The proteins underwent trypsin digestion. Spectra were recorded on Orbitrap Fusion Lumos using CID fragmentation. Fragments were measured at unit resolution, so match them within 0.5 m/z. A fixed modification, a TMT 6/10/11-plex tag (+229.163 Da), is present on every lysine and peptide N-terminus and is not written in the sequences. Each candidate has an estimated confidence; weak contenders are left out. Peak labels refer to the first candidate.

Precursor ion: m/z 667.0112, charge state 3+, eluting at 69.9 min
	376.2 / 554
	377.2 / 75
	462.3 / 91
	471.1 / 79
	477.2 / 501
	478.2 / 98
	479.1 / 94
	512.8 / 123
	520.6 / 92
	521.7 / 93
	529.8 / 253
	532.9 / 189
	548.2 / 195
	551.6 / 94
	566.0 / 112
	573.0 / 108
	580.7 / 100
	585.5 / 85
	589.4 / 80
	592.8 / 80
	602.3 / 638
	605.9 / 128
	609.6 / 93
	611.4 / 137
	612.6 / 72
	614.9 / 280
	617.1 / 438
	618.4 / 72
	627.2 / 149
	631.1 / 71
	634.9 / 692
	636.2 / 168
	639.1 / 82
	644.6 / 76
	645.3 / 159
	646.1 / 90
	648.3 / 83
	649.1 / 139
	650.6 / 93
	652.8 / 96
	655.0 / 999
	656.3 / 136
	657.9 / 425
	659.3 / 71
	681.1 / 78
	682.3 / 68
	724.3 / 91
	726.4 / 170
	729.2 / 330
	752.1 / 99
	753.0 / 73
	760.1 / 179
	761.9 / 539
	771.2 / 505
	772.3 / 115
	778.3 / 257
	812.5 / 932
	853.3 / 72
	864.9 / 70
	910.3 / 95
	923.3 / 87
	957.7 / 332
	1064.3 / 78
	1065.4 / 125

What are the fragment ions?
376.2  y1 +K
477.2  y2 +T
548.2  y3 +A
778.3  y5 +DD
471.1  y6^2 +Y
521.7  y7^2 +T
614.9  y8^2 +W
771.2  b6
529.8  b8^2 +WT
611.4  b9^2 +Y
726.4  b11^2 +DD
761.9  b12^2 +A
812.5  b13^2 +T
923.3  y6-H2O
602.3  b9-H2O^2
377.2  y1 isotope
478.2  y2 isotope
772.3  b6 isotope

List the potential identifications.
NGVDGVWTYDDATK (99%)

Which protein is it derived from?
Immunoglobulin G-binding protein G (spg, P06654, Streptococcus sp.), residues 333 to 346.

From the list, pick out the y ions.
y1, y2, y3, y5, y6, y7 and y8.

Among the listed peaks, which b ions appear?
b6, b8, b9, b11, b12 and b13.